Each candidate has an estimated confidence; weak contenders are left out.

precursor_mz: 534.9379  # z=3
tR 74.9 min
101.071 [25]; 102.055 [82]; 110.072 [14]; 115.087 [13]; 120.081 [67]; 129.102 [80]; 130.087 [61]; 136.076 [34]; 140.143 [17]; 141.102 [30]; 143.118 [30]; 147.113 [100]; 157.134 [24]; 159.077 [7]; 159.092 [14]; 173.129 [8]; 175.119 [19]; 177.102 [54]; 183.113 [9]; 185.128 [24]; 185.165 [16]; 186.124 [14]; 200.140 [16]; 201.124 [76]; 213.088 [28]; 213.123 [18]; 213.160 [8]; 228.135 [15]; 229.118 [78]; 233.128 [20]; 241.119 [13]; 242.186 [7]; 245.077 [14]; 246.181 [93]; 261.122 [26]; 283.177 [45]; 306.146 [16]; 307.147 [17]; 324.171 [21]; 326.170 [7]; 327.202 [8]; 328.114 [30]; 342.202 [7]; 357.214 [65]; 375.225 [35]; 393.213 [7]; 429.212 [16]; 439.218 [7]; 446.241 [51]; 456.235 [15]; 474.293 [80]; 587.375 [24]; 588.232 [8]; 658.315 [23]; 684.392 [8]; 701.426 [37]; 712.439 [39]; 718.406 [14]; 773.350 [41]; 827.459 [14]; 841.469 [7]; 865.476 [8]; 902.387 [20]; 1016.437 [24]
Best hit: [+57.0215]-KPYPDDENLVEVK
P(correct): 80%
Alternatives: K[+57.0215]PYPDDENLVEVK (prob. 10%)
Localization is not certain.
Labelled peaks (best match):
ion	m/z
y1	147.113
y2	246.181
immonium E	102.055
y4	474.293
y1-18	129.102
internal VE	229.118
internal VE-28	201.124
y3-18	357.214
y1-17	130.087
b3	446.241
b2	283.177
b6	773.350
y6	701.426
y3	375.225
immonium Y	136.076
internal PDD	328.114
internal PD	213.088
internal PY	261.122
b8	1016.437
y5	587.375
b5	658.315
b7	902.387
internal PY-28	233.128
internal NL-28	200.140
b3-17	429.212
internal LV-28	185.165
internal NL	228.135
b1	186.124
internal DE	245.077
internal LV	213.160
internal NLV	327.202
y6-17	684.392
internal PYPDD	588.232
internal LVE	342.202

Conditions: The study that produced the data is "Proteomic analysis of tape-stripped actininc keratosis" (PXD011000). Taxonomy: Homo sapiens. The sample: material: skin stratum corneum (tape strip); clinical group: actinic keratosis lesion. Digestion of the proteins employed trypsin. Instrument: Q Exactive (fragmentation by HCD).